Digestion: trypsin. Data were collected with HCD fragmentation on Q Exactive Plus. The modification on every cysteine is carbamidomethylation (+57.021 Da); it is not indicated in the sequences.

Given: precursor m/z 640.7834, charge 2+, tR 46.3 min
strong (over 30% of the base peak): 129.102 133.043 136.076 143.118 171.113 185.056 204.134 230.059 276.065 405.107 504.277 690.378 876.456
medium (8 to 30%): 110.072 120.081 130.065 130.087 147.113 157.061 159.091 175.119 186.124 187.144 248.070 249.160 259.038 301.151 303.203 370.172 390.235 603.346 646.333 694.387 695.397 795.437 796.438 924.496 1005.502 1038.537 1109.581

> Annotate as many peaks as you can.
147.113 -> y1 +K, 204.134 -> y2 +G, 303.203 -> y3 +V, 390.235 -> y4 +S, 504.277 -> y5 +N, 603.346 -> y6 +V, 690.378 -> y7 +S, 876.456 -> y8 +W, 1005.502 -> y9 +E, 276.065 -> b2 +CD, 405.107 -> b3 +E, 129.102 -> y1-H2O, 130.087 -> y1-NH3, 186.124 -> y2-H2O, 133.043 -> a1, 248.070 -> a2, 301.151 -> internal SVN, 159.091 -> immonium W

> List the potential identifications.
CDEWSVNSVGK
Certainty: firm
Competing matches: n/a